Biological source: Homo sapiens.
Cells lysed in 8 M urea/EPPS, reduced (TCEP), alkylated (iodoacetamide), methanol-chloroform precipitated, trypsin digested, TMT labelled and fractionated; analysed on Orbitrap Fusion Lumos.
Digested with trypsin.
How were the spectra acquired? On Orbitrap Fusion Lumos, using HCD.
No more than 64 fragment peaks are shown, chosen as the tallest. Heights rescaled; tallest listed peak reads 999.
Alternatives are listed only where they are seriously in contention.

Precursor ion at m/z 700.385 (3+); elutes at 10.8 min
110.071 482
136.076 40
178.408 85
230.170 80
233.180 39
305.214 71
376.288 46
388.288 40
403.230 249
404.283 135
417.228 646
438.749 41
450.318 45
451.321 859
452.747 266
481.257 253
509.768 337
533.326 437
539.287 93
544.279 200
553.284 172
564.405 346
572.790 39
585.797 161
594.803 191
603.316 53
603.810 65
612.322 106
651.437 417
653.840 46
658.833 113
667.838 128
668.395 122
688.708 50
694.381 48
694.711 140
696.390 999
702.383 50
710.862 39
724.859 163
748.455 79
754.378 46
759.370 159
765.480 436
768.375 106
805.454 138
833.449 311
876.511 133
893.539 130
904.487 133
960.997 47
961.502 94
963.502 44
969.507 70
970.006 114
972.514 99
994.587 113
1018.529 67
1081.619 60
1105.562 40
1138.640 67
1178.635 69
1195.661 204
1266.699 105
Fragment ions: y1 at 451.321, y2 at 564.405, y3 at 651.437, y4 at 765.480, y5 at 893.539, y6 at 994.587, y7 at 1081.619, y8 at 1138.640, y9 at 1195.661, y10 at 1266.699, y11^2 at 702.383, b1 at 404.283, b2 at 533.326, b3 at 696.390, b4 at 833.449, b4^2 at 417.228, b5 at 904.487, b5^2 at 452.747, b6 at 961.502, b6^2 at 481.257, b7 at 1018.529, b7^2 at 509.768, b8 at 1105.562, b8^2 at 553.284, b9^2 at 603.810, b10^2 at 667.838, b11^2 at 724.859, b12^2 at 768.375, y4-NH3 at 748.455, y5-NH3 at 876.511, y9-NH3 at 1178.635, b8-H2O^2 at 544.279, b9-H2O^2 at 594.803, b10-H2O^2 at 658.833, b12-H2O^2 at 759.370, a1 at 376.288, a3 at 668.395, a4 at 805.454, precursor-H2O^3 at 694.381, precursor-NH3^3 at 694.711, imm H at 110.071, imm Y at 136.076, intact tag at 305.214
Peptide: [TMTpro]-VEYHAGGSTQNSIK[TMTpro] [0.99]
Calculated monoisotopic mass: 2098.1304 Da; Backbone bonds with an ion: 13 of 13; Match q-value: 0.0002; Observed mass: 2098.133 Da; Order not shown by the fragments: none